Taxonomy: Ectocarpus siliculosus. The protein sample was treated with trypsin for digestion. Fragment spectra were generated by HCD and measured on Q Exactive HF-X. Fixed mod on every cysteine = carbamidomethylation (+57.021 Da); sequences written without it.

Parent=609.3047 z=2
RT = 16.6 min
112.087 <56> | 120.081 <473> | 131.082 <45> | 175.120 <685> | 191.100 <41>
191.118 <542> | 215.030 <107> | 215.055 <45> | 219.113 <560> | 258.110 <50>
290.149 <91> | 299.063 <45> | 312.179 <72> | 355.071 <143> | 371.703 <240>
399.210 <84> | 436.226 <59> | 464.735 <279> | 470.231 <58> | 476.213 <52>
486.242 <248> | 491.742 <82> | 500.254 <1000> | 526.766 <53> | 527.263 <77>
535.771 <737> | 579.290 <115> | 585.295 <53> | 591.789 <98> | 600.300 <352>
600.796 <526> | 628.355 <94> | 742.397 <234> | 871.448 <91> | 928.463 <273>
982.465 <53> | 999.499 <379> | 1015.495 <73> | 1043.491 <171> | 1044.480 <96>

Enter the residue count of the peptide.
11 residues long.

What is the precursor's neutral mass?
Taking the proton mass 1.00728 off the m/z and then multiplying by 2 gives 1216.595 Da.

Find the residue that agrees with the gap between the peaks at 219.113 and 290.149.
The interval measures 71.036 and matches alanine (A), residue mass 71.037.

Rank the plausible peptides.
* FAAGENK[+14.0157]SSHR (almost certain)

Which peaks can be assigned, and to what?
112.087 is imm R-NH3, 120.081 is imm F, 175.120 is y1, 191.118 is a2, 219.113 is b2, 258.110 is int. AGE, 290.149 is b3, 312.179 is y2, 371.703 is y6(2+), 399.210 is y3, 436.226 is y7(2+), 464.735 is y8(2+), 476.213 is b5, 486.242 is y4, 491.742 is y9-NH3(2+), 500.254 is y9(2+), 526.766 is y10-H2O(2+), 527.263 is y10-NH3(2+), 535.771 is y10(2+), 600.300 is p-H2O(2+), 600.796 is p-NH3(2+), 628.355 is y5, 742.397 is y6, 871.448 is y7, 928.463 is y8, 982.465 is y9-NH3, 999.499 is y9, 1015.495 is a10, 1043.491 is b10

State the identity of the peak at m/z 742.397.
For m/z 742.397, the assignment is y6: the last 6 residues (NKSSHR), charge 1+.

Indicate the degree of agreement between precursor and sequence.
The m/z calculates to 609.3047, so the error is 0.0 ppm.

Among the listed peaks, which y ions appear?
y1, y2, y3, y4, y5, y6, y7, y8, y9 and y10.